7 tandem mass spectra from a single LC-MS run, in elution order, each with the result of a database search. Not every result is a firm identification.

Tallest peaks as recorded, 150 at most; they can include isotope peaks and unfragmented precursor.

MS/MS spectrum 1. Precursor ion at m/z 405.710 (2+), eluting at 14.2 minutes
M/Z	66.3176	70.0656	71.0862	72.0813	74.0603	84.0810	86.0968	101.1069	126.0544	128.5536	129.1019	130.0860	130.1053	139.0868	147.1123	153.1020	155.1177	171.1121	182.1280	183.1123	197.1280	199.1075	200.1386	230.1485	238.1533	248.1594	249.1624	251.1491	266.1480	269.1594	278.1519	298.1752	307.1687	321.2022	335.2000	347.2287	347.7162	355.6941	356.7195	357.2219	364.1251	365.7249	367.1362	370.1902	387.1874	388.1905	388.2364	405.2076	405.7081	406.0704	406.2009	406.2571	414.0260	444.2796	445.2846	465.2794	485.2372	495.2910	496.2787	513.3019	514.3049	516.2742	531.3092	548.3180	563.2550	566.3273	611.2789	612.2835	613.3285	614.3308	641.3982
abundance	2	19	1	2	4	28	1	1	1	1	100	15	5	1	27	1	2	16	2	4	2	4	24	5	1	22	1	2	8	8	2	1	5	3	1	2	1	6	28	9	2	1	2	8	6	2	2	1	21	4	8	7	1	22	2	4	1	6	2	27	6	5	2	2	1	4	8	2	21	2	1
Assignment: AKS(+79.97)PVTK (near certain, 99%)
Monoisotopic mass: 809.4048 Da
Identified fragments: Imm-P at 70.0656, Imm-V at 72.0813, Imm-T at 74.0603, Imm-K-NH3 at 84.0810, Imm-K at 101.1069, y_1-H2O at 129.1019, y_1-NH3 at 130.0860, y_1-H2O iso1 at 130.1053, y_1 at 147.1123, b_2-H2O at 182.1280, b_2-NH3 at 183.1123, internal PV at 197.1280, b_2 at 200.1386, y_2-H2O at 230.1485, y_2 at 248.1594, y_2 iso1 at 249.1624, b_3-H3PO4 at 269.1594, internal PVT at 298.1752, y_6-H3PO4²⁺ at 321.2022, y_3 at 347.2287, prec-H3PO4²⁺ at 356.7195, prec-H3PO4²⁺ iso1 at 357.2219, internal S(+79.97)PV at 364.1251, b_3 at 367.1362, y_6²⁺ at 370.1902, prec²⁺ at 405.7081, y_4 at 444.2796, y_4 iso1 at 445.2846, b_5-H3PO4 at 465.2794, y_5-H3PO4 at 513.3019, y_5-H3PO4 iso1 at 514.3049, b_5 at 563.2550, b_6-H3PO4 at 566.3273, y_5 at 611.2789, y_5 iso1 at 612.2835, y_6-H3PO4 at 641.3982

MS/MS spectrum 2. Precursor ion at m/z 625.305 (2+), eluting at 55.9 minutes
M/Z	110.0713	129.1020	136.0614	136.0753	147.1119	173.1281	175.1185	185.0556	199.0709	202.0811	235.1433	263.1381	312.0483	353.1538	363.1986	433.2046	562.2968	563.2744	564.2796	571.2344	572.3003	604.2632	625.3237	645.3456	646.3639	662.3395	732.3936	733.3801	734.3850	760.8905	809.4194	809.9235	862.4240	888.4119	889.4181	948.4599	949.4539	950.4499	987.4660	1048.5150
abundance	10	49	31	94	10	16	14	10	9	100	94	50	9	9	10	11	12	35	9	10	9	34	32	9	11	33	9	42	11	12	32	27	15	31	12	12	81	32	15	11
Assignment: SNVSEAVAQ(+0.98)STR (very likely, 95%)
Monoisotopic mass: 1248.5946 Da
Identified fragments: y_1 at 175.1185, b_2-NH3 at 185.0556, b_2 at 202.0811, y_3 at 363.1986, y_5 at 563.2744, y_5 iso1 at 564.2796, b_6-NH3 at 571.2344, y_6 at 662.3395, y_7 at 733.3801, y_7 iso1 at 734.3850, y_8 at 862.4240, y_9 at 949.4539, y_9 iso1 at 950.4499, y_10 at 1048.5150

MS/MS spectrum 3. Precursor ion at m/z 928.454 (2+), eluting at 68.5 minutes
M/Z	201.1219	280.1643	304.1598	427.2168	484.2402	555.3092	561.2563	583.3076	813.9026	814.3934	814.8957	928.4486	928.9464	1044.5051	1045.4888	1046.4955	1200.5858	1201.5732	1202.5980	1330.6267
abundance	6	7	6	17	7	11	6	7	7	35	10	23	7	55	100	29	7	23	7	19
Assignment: VEPSLEGVPSKGN(+0.98)QEER (likely, 80%)
Identified fragments: a_2 at 201.1219, y_2 at 304.1598, internal EPSL at 427.2168, internal PSLEG at 484.2402, y_4 at 561.2563, internal PSLEGV at 583.3076, y_15²⁺ at 814.3934, y_15²⁺ iso1 at 814.8957, prec²⁺ at 928.4486, prec²⁺ iso1 at 928.9464, y_9 at 1045.4888, y_9 iso1 at 1046.4955, y_11 at 1201.5732, y_12 at 1330.6267

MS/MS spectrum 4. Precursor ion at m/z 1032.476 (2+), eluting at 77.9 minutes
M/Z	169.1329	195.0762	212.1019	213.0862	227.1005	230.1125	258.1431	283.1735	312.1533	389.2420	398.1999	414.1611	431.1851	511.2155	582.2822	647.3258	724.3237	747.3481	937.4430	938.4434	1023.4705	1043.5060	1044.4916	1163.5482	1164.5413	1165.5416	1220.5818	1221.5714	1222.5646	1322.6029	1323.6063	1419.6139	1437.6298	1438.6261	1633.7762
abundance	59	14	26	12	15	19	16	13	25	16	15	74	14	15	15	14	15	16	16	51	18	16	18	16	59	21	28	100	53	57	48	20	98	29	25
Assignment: QTSGGPVDTGPEYQQ(+0.98)ELEK (very likely, 90%); QTSGGPVDTGPEYQ(+0.98)QELEK (long shot, 5%)
The doubt is over which residue is modified.
Monoisotopic mass: 2062.9331 Da
Identified fragments, taking the likeliest candidate: b_2-H2O at 212.1019, b_2-NH3 at 213.0862, internal PE at 227.1005, b_2 at 230.1125, y_2-H2O at 258.1431, internal PVD at 312.1533, y_3 at 389.2420, b_5-NH3 at 414.1611, b_5 at 431.1851, b_6-NH3 at 511.2155, y_5 at 647.3258, b_8-H2O at 724.3237, y_7 at 938.4434, prec-H2O²⁺ at 1023.4705, y_9 at 1164.5413, y_9 iso1 at 1165.5416, y_10 at 1221.5714, y_10 iso1 at 1222.5646, y_11 at 1322.6029, y_11 iso1 at 1323.6063, y_12-H2O at 1419.6139, y_12 at 1437.6298, y_12 iso1 at 1438.6261, y_14 at 1633.7762

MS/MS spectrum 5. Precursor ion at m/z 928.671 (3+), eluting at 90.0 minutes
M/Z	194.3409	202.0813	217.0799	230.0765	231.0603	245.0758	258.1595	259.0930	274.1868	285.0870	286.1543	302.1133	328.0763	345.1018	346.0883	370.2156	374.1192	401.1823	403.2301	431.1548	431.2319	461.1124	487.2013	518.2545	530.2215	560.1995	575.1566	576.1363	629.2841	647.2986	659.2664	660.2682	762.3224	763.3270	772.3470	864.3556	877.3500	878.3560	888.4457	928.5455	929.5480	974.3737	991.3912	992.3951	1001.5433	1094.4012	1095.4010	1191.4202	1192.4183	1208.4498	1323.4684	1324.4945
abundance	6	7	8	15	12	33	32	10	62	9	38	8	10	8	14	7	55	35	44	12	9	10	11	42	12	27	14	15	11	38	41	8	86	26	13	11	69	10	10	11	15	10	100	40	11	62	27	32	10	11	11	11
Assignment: VWDEEINDDDDDDNCNDDEDEVR (near certain, 99%)
Monoisotopic mass: 2782.9897 Da
Identified fragments: internal ND-CO at 202.0813, internal DE-CO at 217.0799, internal ND at 230.0765, internal DD at 231.0603, internal DE at 245.0758, a_2 at 258.1595, internal EE at 259.0930, y_2 at 274.1868, b_2 at 286.1543, internal WD at 302.1133, internal NDD at 345.1018, internal DDD at 346.0883, internal DEE at 374.1192, b_3 at 401.1823, y_3 at 403.2301, internal WDE at 431.1548, internal DDDD at 461.1124, internal DEEI at 487.2013, y_4 at 518.2545, b_4 at 530.2215, internal WDEE at 560.1995, y_5-H2O at 629.2841, y_5 at 647.2986, b_5 at 659.2664, b_5 iso1 at 660.2682, y_6 at 762.3224, y_6 iso1 at 763.3270, b_6 at 772.3470, y_7 at 877.3500, y_7 iso1 at 878.3560, y_8-NH3 at 974.3737, y_8 at 991.3912, y_8 iso1 at 992.3951, y_9 at 1094.4012, y_9 iso1 at 1095.4010, y_10-NH3 at 1191.4202, y_10-NH3 iso1 at 1192.4183, y_10 at 1208.4498, y_11 at 1323.4684

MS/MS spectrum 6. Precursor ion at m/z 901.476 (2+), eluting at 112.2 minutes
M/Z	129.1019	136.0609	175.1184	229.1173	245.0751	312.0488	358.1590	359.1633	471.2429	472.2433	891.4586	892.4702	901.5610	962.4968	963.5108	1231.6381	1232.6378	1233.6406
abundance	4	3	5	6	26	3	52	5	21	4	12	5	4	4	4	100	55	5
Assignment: DELLVPTAAGPYATVQR at M+1 (very likely, 90%)
Monoisotopic mass: 1799.9418 Da
Identified fragments: y_1 at 175.1184, b_2 at 245.0751, b_3 at 358.1590, b_3 iso1 at 359.1633, b_4 at 471.2429, b_4 iso1 at 472.2433, y_8 at 891.4586, y_9 at 962.4968, y_12 at 1231.6381, y_12 iso1 at 1232.6378, y_12 iso2 at 1233.6406

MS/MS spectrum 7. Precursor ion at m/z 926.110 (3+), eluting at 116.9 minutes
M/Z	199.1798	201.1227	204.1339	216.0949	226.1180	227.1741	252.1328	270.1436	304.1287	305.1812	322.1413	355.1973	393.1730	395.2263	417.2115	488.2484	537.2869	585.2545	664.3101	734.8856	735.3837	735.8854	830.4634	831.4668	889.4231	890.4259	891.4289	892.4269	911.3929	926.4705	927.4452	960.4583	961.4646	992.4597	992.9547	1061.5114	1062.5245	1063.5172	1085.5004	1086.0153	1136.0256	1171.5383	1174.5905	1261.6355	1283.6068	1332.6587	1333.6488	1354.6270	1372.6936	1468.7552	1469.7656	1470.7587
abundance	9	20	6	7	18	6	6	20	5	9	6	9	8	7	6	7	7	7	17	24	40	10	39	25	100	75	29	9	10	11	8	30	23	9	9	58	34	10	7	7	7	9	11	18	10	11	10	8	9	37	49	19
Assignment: LSSFATSVAEDQSVASLTAPQTEETGK with a sodium ion in place of a proton (+21.982 Da); the site is not settled (very likely, 90%)
Identified fragments: b_2 at 201.1227, y_2 at 204.1339, internal QS at 216.0949, internal PQ at 226.1180, b_3-H2O at 270.1436, internal SSF-H2O at 304.1287, y_3 at 305.1812, internal SSF at 322.1413, internal SSFA at 393.1730, b_4-H2O at 417.2115, b_5-H2O at 488.2484, y_6 at 664.3101, y_8 at 889.4231, y_8 iso1 at 890.4259, y_8 iso2 at 891.4289, y_8 iso3 at 892.4269, y_9 at 960.4583, y_9 iso1 at 961.4646, y_19²⁺ at 992.4597, y_19²⁺ iso1 at 992.9547, y_10 at 1061.5114, y_21²⁺ at 1085.5004, y_22²⁺ at 1136.0256, y_23²⁺ at 1171.5383, y_11 at 1174.5905, y_12 at 1261.6355, y_13 at 1332.6587

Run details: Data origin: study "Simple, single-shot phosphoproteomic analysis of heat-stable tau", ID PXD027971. The study covers Macaca mulatta and Rattus norvegicus. Conditions of this sample: material: dorsolateral prefrontal cortex; time: 28.6 years of age; age group: aged; extract: heat-stable fraction, total lysate (unenriched). Digestion of the proteins employed trypsin. Note that the instrument was Q Exactive.